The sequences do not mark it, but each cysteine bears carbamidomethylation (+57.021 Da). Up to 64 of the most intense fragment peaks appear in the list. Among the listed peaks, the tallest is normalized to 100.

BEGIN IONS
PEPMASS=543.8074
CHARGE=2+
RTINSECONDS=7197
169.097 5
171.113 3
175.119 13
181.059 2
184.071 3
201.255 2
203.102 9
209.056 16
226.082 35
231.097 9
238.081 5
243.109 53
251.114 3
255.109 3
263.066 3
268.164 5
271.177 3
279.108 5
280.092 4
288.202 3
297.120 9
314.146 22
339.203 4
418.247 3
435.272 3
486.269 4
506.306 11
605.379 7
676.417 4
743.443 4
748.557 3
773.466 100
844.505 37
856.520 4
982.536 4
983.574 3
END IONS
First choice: NQAPAVAFLR
Probability correct: 99%
Chemical formula: C49H79N15O13
Calculated monoisotopic mass: 1085.5982 Da
Precursor mass error: +1.9 ppm
Explained intensity: 80%
Backbone bonds with an ion: 8 of 9
Residues the ladder does not order: N1-Q2
Labelled peaks:
mz,ion
169.097,int(AP)
171.113,int(AV)
175.119,y1+
226.082,b2-NH3+
243.109,b2+
268.164,int(PAV)
271.177,y2-NH3+
288.202,y2+
297.120,b3-NH3+
314.146,b3+
339.203,int(APAV)
418.247,y3-NH3+
435.272,y3+
486.269,int(PAVAF)
506.306,y4+
605.379,y5+
676.417,y6+
773.466,y7+
844.505,y8+

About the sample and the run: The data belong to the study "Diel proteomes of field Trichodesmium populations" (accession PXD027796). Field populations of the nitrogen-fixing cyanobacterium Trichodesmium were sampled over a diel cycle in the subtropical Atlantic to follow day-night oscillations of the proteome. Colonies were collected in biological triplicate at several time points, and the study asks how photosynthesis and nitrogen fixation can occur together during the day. Sample details: organism: Trichodesmium; material: colonies of mixed morphology; setting: open ocean surface, subtropical Atlantic; extract: SDS protein extract, tryptic digest. The sample was digested using trypsin. MS/MS acquired on Q Exactive HF.